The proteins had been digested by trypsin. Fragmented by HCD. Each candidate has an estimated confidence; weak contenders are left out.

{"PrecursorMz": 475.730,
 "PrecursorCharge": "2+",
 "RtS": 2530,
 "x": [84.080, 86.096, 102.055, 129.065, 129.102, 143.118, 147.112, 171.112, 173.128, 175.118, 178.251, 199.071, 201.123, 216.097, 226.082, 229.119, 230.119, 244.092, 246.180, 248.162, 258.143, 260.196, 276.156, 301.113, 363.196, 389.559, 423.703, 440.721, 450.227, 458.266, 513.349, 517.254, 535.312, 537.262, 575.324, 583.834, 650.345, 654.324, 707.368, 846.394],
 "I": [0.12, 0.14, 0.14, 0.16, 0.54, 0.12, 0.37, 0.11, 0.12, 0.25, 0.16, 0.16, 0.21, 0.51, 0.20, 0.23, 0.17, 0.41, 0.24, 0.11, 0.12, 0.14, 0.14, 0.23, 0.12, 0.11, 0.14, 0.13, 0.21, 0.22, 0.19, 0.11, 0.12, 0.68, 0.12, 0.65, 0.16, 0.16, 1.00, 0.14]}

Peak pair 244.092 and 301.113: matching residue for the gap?
A difference of 57.021 is observed; it matches glycine (G), residue mass 57.021.

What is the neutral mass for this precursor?
949.445 Da, calculated as (m/z − 1.00728) × 2.

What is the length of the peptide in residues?
Peptide length = 9 residues.

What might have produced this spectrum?
  NEGLSSTSR 99%

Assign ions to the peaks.
imm. L/I 86.10, imm. E 102.06, int. GL-CO 143.12, int. GL 171.11, int. LS-CO 173.13, y1 175.12, int. LS 201.12, a2 216.10, b2-H2O 226.08, b2 244.09, int. GLS 258.14, b3 301.11, y3 363.20, y4 450.23, y5 537.26, y6 650.35, y7 707.37

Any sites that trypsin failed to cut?
Zero.

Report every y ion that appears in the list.
y1, y3, y4, y5, y6 and y7.